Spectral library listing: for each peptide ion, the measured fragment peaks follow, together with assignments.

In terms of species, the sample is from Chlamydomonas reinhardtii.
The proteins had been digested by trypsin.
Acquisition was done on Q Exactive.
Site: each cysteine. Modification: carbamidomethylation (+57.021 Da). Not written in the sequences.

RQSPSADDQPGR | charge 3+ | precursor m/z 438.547
212.622 25
235.091 32
252.112 63
288.204 140
329.195 171 y_3
338.676 33
344.210 51 a_3
356.176 26
372.201 71 b_3
378.142 25
380.190 32
383.515 34
392.524 22
394.516 35
399.653 24
401.183 27
403.233 132
406.861 32
411.870 25
420.188 27 b_8-H2O²⁺
423.229 28
427.201 28
428.194 29
429.152 25
429.191 23 b_8²⁺
433.858 116
440.227 24 y_4-NH3
457.250 77 y_4
459.716 22
483.200 44
501.256 24
506.690 78
510.190 26
511.203 26
515.202 51
515.232 24 y_10²⁺
524.245 62
531.322 91
538.270 75 b_5-H2O
556.284 123 b_5
570.260 27 b_11²⁺
572.279 95 y_5
575.277 35
599.327 28 a_6
601.775 77
605.178 41
614.362 41
627.319 115 b_6
639.235 109
648.249 23
652.259 37
678.375 79
687.307 85 y_6
742.352 55 b_7
778.294 27
785.280 23
785.373 33
857.377 31 b_8
874.387 33
914.370 23
982.487 30
1065.488 134
1252.597 244
1316.600 999
Probability correct: 99%

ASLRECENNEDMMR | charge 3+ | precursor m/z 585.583
350.658 72 b_6-NH3²⁺
357.193 45
389.648 40 y_6-NH3²⁺
404.193 68
410.345 61
428.256 48 b_4
437.206 92 y_3
438.202 98
463.198 61
471.185 47
472.532 55
479.220 75
480.717 41 b_8²⁺
481.217 53
516.064 48
520.148 64
529.733 67
534.074 54
537.732 42 b_9²⁺
543.565 44
550.882 129
552.226 280 y_4
568.233 75
568.559 71
571.257 99
571.306 49
573.904 42
574.562 149
576.698 110
579.574 44 prec-H2O³⁺
588.261 97
593.743 98 b_10-NH3²⁺
600.326 40
602.766 155
640.280 38
642.248 56
650.852 45
660.274 41
665.261 50
671.850 180
681.271 98 y_5
689.332 46
698.986 42
712.297 56
719.878 51
725.268 64
765.374 103
767.195 40
775.355 67
775.912 45
781.318 60
782.810 43
792.891 43
798.832 43 y_12²⁺
831.435 45
834.833 57
847.378 78
861.361 42
921.342 40
962.378 64
1049.375 39
1075.439 40
1683.692 225 y_13
1737.706 999
Probability correct: 99%